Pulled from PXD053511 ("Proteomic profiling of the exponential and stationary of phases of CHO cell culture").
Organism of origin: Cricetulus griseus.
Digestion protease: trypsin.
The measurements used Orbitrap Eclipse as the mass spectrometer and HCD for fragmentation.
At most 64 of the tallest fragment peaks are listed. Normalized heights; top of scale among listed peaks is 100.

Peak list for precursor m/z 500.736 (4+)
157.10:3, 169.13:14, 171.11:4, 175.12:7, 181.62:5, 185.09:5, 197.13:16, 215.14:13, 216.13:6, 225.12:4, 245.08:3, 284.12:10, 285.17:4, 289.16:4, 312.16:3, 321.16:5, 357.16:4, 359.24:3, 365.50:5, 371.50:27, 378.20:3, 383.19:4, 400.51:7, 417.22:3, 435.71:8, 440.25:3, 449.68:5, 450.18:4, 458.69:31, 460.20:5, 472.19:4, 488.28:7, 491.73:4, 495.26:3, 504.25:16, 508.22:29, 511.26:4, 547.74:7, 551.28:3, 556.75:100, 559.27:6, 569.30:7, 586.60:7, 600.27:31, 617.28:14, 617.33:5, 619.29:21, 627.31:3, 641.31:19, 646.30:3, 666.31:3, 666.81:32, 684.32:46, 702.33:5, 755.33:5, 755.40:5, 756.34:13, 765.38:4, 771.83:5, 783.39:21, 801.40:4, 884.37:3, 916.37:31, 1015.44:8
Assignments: 556.75 (y9(2+)); 684.32 (b6-H2O); 916.37 (y7); 600.27 (y10(2+)); 458.69 (y7(2+)); 508.22 (y8(2+)); 371.50 (y9(3+)); 783.39 (b7-H2O); 641.31 (y5); 197.13 (internal-PV); 504.25 (y4); 169.13 (internal-PV-CO); 756.34 (y6); 215.14 (a2); 1015.44 (y8); 435.71 (b8-H2O(2+)); 569.30 (b5-H2O); 175.12 (y1); 400.51 (y10(3+)); 547.74 (y9-H2O(2+)); 586.60 (y15(3+)); 216.13 (internal-SK); 460.20 (internal-SKED); 185.09 (internal-SP); 702.33 (b6); 771.83 (y13(2+)); 449.68 (y7-H2O(2+)); 321.16 (y5(2+)); 225.12 (b2-H2O); 450.18 (y7-NH3(2+)); 357.16 (internal-PVC[Carbamidomethyl]); 801.40 (b7); 472.19 (internal-PVC[Carbamidomethyl]D); 289.16 (y2); 245.08 (internal-ED); 157.10 (internal-SP-CO); 312.16 (b3-H2O); 417.22 (y3); 440.25 (b4-H2O)
Leading candidate: ELSKEDVSPVC[Carbamidomethyl]DHSQNR
Probability correct: 99%
Modifications: carbamidomethylation on C11 | Theoretical neutral mass: 1998.9065 Da | Explained intensity: 77% | Bond coverage: 13 of 16 | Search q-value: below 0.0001 | Observed mass: 1998.915 Da | Residues the ladder does not order: E1-L2, S3-K4, E5-D6